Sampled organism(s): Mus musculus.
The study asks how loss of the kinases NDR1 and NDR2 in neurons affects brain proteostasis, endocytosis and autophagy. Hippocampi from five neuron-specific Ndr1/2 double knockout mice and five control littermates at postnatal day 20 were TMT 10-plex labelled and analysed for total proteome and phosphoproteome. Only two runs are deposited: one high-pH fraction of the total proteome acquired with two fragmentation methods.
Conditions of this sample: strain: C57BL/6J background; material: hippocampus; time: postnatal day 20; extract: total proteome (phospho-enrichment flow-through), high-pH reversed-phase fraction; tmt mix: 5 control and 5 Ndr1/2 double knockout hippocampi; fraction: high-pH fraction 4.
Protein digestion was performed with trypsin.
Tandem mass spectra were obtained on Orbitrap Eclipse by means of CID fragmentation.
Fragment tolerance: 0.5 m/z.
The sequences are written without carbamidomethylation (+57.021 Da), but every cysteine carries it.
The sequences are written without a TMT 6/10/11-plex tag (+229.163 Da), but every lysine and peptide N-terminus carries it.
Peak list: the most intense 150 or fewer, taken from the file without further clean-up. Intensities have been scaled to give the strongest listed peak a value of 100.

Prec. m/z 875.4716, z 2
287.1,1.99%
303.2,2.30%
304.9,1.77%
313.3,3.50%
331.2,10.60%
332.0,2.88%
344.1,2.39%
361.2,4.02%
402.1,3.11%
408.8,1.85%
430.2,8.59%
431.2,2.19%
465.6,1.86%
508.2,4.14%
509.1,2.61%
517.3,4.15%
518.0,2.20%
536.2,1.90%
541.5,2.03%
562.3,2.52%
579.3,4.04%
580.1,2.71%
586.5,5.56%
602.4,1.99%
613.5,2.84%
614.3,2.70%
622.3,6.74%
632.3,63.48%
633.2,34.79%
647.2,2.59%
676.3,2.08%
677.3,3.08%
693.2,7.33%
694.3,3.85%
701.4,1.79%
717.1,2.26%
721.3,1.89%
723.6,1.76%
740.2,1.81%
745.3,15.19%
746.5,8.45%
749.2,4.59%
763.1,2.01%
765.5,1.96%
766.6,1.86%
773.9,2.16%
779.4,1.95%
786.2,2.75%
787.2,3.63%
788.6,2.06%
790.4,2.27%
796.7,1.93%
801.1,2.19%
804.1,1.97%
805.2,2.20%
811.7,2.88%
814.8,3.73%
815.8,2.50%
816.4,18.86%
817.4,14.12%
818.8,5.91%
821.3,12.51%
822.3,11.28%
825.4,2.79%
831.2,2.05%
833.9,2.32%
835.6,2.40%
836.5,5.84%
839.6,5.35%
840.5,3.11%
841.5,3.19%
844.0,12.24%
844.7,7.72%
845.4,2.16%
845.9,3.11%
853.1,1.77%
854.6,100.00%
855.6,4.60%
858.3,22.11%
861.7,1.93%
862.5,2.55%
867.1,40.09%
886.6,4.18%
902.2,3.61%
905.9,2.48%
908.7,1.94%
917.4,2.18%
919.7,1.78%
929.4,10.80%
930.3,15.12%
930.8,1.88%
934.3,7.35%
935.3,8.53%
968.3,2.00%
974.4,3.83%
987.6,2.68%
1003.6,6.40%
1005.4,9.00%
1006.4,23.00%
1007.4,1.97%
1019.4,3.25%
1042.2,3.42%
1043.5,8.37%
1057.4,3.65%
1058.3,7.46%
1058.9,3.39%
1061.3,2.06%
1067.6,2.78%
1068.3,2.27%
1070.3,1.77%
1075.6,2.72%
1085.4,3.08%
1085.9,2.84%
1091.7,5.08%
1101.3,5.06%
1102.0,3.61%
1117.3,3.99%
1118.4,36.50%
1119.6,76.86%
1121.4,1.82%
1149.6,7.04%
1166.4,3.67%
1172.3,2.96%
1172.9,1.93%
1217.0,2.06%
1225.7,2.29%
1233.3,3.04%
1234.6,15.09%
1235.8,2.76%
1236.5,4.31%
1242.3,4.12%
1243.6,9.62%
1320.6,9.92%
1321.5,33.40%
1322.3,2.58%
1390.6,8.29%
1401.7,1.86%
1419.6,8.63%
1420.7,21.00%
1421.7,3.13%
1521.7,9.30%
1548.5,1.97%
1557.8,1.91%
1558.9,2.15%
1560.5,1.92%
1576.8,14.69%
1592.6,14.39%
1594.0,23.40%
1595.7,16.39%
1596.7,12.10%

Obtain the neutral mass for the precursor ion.
The m/z less the proton mass (1.00728), all multiplied by 2, is 1748.929 Da.

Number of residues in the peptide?
Residues: 14.

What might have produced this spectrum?
TVSDLALQNAFGER (secure, 99%)

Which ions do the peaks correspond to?
m/z 632.3: b4
m/z 1118.4: y10
m/z 633.2: b4 isotope
m/z 816.4: b6
m/z 745.3: b5
m/z 821.3: y7
m/z 929.4: b7
m/z 331.2: b1
m/z 1320.6: y12
m/z 1005.4: y9
m/z 1419.6: y13
m/z 430.2: b2
m/z 746.5: b5 isotope
m/z 934.3: y8
m/z 693.2: y6
m/z 517.3: b3
m/z 508.2: y4
m/z 579.3: y5
m/z 361.2: y3
m/z 694.3: y6 isotope
m/z 344.1: y3-NH3
m/z 303.2: a1
m/z 431.2: b2 isotope
m/z 917.4: y8-NH3

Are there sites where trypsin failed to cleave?
No missed sites.

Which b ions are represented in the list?
b1, b2, b3, b4, b5, b6 and b7.